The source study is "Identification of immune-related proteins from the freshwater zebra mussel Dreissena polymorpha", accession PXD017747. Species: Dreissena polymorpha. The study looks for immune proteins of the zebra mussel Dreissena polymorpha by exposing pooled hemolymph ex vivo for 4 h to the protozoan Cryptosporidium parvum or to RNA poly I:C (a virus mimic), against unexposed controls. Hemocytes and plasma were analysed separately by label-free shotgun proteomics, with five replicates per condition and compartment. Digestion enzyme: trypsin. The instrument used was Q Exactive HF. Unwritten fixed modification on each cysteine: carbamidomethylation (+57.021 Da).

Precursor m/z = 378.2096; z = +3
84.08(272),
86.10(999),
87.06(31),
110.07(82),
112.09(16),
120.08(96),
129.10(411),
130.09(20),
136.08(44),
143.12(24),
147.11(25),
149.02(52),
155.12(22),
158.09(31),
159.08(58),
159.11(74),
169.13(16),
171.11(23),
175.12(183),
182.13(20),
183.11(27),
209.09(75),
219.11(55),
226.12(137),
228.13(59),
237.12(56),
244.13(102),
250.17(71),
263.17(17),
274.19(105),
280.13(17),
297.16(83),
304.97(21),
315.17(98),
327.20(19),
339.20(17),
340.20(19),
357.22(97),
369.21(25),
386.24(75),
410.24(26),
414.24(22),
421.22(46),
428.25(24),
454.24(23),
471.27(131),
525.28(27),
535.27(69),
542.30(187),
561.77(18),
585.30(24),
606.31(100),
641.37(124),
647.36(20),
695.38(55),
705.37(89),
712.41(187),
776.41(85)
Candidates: {"IDKAVANM(ox)VR": "high, 99%"}
Mods: oxidation on M8 | Calculated monoisotopic mass: 1131.6070 Da | Error: -0.1 ppm | Matched intensity: 63% | Cleavages seen: 7 of 9 | Source protein: MIB/HERC2 domain-containing protein (DPMN_077952, A0A9D3YQA5) | Protein's organism: Dreissena polymorpha | Precursor neutral mass: 1131.607 Da | Order not shown by the fragments: I1-K3
Explained peaks:
imm(L/I)	86.10
imm(K-NH3)	84.08
y5-CH4SO	542.30
b7	712.41
y1	175.12
y4-CH4SO	471.27
y6-CH4SO	641.37
y2	274.19
DK internal	244.13
y5	606.31
DKA internal	315.17
y3-CH4SO	357.22
y6	705.37
y7	776.41
y4	535.27
y3	421.22
imm(N)	87.06
y1-NH3	158.09
b4-H2O	410.24
AV-CO internal	143.12
b4	428.25
AV internal	171.11
DKAV internal	414.24
b3-H2O	339.20
imm(R-NH3)	112.09